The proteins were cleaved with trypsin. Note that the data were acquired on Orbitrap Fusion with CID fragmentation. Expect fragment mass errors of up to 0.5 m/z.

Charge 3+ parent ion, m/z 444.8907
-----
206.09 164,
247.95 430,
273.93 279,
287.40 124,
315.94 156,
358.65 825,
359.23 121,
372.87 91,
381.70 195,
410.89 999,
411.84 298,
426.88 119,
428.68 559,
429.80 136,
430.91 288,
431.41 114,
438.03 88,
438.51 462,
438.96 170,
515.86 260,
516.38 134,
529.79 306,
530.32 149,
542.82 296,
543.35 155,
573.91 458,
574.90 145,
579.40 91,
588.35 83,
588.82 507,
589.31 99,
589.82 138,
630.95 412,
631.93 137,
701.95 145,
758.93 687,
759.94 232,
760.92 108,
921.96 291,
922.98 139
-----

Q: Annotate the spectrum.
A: 273.93 = y2 | 410.89 = y3 | 573.91 = y4 | 287.40 = y4²⁺ | 630.95 = y5 | 315.94 = y5²⁺ | 372.87 = y6²⁺ | 588.82 = b5 | 701.95 = b6 | 758.93 = b7 | 921.96 = b8 | 529.79 = b9²⁺ | 579.40 = b10²⁺ | 438.51 = prec-H2O³⁺ | 411.84 = y3 iso1 | 574.90 = y4 iso1 | 631.93 = y5 iso1 | 759.94 = b7 iso1 | 922.98 = b8 iso1

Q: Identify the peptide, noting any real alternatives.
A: GRC[Carbamidomethyl]NTLGYHVR
Match confidence: 98%

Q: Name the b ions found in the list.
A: b5, b6, b7, b8, b9 and b10.